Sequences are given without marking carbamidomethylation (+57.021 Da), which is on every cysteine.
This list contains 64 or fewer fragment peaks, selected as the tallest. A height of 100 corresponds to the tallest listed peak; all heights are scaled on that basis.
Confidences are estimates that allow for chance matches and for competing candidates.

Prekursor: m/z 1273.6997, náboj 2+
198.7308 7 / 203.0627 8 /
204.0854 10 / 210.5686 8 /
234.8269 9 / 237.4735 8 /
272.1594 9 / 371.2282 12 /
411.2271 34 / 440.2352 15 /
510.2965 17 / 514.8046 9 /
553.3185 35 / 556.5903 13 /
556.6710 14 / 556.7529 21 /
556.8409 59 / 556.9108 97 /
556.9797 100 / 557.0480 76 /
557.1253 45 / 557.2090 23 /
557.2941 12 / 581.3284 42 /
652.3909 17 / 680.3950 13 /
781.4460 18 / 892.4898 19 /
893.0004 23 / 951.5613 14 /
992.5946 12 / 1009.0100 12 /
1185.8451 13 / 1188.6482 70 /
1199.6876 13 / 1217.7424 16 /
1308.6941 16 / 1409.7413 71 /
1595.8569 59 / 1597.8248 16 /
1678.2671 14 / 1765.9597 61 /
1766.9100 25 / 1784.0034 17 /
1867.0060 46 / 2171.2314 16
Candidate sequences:
1) AVPLEAVTGLSVTSGGDQLVVLHARG | highly likely
Chemical formula: C111H188N32O36
Matched intensity: 44%
Protein: Unconventional myosin-Ig (MYO1G, B0I1T2)
Species: Homo sapiens
Observed mass: 2545.385 Da
Peaks accounted for:
198.7308 7 [?] / 203.0627 8 [?] /
204.0854 10 [?] / 210.5686 8 [?] /
234.8269 9 [?] / 237.4735 8 [?] /
272.1594 9 [internal-AVT] / 371.2282 12 [internal-VTGL] /
411.2271 34 [internal-PLEA] / 440.2352 15 [y4] /
510.2965 17 [b5] / 514.8046 9 [?] /
553.3185 35 [y5] / 556.5903 13 [?] /
556.6710 14 [?] / 556.7529 21 [?] /
556.8409 59 [?] / 556.9108 97 [?] /
556.9797 100 [?] / 557.0480 76 [?] /
557.1253 45 [?] / 557.2090 23 [?] /
557.2941 12 [?] / 581.3284 42 [b6] /
652.3909 17 [y6] / 680.3950 13 [b7] /
781.4460 18 [b8] / 892.4898 19 [?] /
893.0004 23 [?] / 951.5613 14 [b10] /
992.5946 12 [y9] / 1009.0100 12 [?] /
1185.8451 13 [?] / 1188.6482 70 [y24²⁺] /
1199.6876 13 [?] / 1217.7424 16 [?] /
1308.6941 16 [y13] / 1409.7413 71 [y14] /
1595.8569 59 [y16] / 1597.8248 16 [?] /
1678.2671 14 [?] / 1765.9597 61 [y18] /
1766.9100 25 [?] / 1784.0034 17 [?] /
1867.0060 46 [y19] / 2171.2314 16 [?]

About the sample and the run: The sample is from Homo sapiens. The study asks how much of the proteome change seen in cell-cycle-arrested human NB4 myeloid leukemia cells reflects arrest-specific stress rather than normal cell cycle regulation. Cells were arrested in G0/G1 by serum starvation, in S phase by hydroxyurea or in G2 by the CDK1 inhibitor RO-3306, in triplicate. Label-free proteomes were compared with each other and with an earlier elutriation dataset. Sample conditions: strain: NB4; material: cells; medium: RPMI-1640; method: label-free nanoLC-MS/MS, Q Exactive, Top10 HCD. Ions fragmented via HCD.